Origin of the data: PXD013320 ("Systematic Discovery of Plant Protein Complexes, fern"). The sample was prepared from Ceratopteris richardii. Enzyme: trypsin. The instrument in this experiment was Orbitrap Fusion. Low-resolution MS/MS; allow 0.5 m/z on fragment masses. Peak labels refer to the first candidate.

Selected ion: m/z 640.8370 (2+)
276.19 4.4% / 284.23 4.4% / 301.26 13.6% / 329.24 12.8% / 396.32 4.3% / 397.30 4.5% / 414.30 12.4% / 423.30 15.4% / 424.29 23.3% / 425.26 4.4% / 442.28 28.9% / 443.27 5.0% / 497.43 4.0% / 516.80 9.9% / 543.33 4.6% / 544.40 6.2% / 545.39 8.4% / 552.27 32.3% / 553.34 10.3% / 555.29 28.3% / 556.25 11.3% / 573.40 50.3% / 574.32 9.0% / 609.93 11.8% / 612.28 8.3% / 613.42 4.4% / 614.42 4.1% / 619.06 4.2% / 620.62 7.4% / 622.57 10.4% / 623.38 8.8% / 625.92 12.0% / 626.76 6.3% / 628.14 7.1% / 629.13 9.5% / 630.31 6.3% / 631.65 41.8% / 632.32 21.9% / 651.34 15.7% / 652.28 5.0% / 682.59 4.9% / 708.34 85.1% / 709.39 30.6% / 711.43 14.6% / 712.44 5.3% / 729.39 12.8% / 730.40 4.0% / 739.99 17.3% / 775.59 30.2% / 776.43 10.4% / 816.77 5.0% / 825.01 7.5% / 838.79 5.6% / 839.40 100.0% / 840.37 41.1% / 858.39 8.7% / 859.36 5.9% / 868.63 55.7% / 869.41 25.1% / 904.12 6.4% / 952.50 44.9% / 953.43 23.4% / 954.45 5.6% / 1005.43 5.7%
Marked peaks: 276.19 -> y2, 423.30 -> y3, 552.27 -> y4, 651.34 -> y5, 708.34 -> y6, 839.40 -> y7, 952.50 -> y8, 329.24 -> b4, 442.28 -> b5, 573.40 -> b6, 630.31 -> b7, 729.39 -> b8, 858.39 -> b9, 1005.43 -> b10, 424.29 -> b5-H2O, 555.29 -> b6-H2O, 612.28 -> b7-H2O, 711.43 -> b8-H2O, 301.26 -> a4, 414.30 -> a5, 631.65 -> precursor-H2O++, 443.27 -> b5 iso1, 553.34 -> y4 iso1, 556.25 -> b6-H2O iso1, 574.32 -> b6 iso1, 613.42 -> b7-H2O iso1, 652.28 -> y5 iso1, 709.39 -> y6 iso1, 712.44 -> b8-H2O iso1, 730.40 -> b8 iso1, 840.37 -> y7 iso1, 859.36 -> b9 iso1, 953.43 -> y8 iso1
Candidate sequences:
  GTGLIMGVEFTR | 0.99
Molecular formula: C56H93N15O17S
Explained intensity: 69%
Cleavages seen: 7 of 11
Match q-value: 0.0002
Protein: Uncharacterized protein (KP509_33G063300, A0A8T2QRW4)
Residues: 84-95
Protein's organism: Ceratopteris richardii
Neutral mass: 1279.659 Da